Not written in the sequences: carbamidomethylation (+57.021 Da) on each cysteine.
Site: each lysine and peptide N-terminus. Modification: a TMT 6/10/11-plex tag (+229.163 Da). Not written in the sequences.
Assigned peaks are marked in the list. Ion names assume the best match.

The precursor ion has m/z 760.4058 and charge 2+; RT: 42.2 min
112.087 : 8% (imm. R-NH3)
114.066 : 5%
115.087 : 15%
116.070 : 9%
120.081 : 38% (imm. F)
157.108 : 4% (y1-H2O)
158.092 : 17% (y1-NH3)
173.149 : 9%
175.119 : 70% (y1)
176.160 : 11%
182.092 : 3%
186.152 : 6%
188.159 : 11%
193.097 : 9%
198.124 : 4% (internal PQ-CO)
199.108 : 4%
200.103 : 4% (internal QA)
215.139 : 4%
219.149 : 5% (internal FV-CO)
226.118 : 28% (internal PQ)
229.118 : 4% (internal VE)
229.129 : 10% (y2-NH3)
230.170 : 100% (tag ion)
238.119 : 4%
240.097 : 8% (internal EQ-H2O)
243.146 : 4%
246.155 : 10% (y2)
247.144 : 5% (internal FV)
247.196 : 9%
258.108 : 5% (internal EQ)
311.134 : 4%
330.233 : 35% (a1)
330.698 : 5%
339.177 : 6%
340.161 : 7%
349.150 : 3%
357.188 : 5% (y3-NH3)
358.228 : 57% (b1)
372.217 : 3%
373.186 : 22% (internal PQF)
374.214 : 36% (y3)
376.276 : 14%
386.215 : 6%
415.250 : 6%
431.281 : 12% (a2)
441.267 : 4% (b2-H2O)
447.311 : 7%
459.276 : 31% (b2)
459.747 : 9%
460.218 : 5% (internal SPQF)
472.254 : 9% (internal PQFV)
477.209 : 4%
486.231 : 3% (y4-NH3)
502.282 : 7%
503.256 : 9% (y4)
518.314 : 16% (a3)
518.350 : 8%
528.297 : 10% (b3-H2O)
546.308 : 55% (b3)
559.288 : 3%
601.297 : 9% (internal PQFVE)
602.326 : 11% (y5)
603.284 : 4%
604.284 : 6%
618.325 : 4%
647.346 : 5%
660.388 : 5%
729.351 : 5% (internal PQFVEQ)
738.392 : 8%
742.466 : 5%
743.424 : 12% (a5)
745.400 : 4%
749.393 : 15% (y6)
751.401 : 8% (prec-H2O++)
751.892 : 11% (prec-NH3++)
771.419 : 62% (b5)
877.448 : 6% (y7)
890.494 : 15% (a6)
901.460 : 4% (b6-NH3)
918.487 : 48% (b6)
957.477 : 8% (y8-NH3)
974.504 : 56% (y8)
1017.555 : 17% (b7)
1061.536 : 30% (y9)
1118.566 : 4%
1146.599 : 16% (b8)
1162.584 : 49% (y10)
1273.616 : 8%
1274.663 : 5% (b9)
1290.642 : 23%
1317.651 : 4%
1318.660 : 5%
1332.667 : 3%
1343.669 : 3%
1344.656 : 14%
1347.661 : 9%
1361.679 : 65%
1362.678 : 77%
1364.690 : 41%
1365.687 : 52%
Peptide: QTSPQFVEQAR [99%]
Mods: only the fixed ones
Theoretical neutral mass: 1518.7993 Da
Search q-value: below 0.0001
Order not shown by the fragments: none

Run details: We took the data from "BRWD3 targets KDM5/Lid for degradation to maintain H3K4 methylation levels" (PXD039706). Source species: Drosophila melanogaster. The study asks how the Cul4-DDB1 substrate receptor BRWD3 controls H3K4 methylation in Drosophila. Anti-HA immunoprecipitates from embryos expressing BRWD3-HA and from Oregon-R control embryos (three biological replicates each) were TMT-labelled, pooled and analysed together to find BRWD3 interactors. The protease used was trypsin. The spectra come from Orbitrap Fusion, and fragmentation was by HCD.